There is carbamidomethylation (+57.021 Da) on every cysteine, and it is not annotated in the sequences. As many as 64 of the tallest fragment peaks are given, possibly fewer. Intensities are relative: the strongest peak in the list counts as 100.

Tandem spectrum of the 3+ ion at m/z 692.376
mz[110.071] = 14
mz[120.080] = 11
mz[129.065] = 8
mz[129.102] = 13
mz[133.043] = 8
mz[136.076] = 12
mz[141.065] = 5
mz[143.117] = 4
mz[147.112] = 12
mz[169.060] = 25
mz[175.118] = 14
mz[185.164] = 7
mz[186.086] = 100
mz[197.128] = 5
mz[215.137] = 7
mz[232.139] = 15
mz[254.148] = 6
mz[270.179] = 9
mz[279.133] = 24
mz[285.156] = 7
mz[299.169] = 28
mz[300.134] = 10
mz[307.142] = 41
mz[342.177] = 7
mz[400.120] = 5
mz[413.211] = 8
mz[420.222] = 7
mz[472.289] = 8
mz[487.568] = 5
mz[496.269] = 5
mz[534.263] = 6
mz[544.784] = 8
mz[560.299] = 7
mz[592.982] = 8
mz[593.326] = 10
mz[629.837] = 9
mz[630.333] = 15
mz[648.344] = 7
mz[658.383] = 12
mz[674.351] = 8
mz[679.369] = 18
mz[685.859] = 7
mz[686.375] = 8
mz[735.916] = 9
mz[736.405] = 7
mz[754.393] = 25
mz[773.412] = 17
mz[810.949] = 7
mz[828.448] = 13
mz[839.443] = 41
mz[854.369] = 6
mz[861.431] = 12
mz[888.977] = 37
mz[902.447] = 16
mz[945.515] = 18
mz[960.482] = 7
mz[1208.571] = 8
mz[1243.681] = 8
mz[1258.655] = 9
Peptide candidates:
1. GQIVGIHQRPGDLGLNICK 99%
PTMs: only the fixed ones
Formula: C89H151N29O26S
Theoretical neutral mass: 2074.1106 Da
Bond coverage: 11 of 18
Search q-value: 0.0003
Measured neutral mass: 2074.106 Da
Fragment assignments: 110.071 is immonium H, 129.102 is y1-H2O, 133.043 is immonium C(cam), 147.112 is y1, 169.060 is b2-NH3, 186.086 is b2, 270.179 is internal IVG, 285.156 is internal GLN, 299.169 is b3, 307.142 is y2, 420.222 is y3, 534.263 is y4, 592.982 is y16³⁺, 629.837 is b12²⁺, 630.333 is y5-NH3, 685.859 is y12²⁺, 686.375 is b13²⁺, 754.393 is y13²⁺, 828.448 is b16²⁺, 839.443 is y15²⁺, 888.977 is y16²⁺, 945.515 is y17²⁺, 1258.655 is b12

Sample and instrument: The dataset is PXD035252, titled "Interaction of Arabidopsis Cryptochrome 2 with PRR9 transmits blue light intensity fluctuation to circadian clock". Organism: Arabidopsis thaliana. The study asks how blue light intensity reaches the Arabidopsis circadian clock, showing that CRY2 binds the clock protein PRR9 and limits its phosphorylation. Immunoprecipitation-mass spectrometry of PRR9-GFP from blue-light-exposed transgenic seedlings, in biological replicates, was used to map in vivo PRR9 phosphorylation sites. Conditions of this sample: genotype: PRR9:PRR9-GFP transgenic; material: seedlings; treatment: blue light 40 µmol m-2 s-1; time: 5 h blue light from ZT0 (ZT5); medium: MS medium with 3% sucrose; extract: GFP-Trap immunoprecipitation of PRR9-GFP, on-bead trypsin digest. Peptides were generated by digestion with trypsin. Fragmentation by HCD; spectra measured on Orbitrap Fusion Lumos.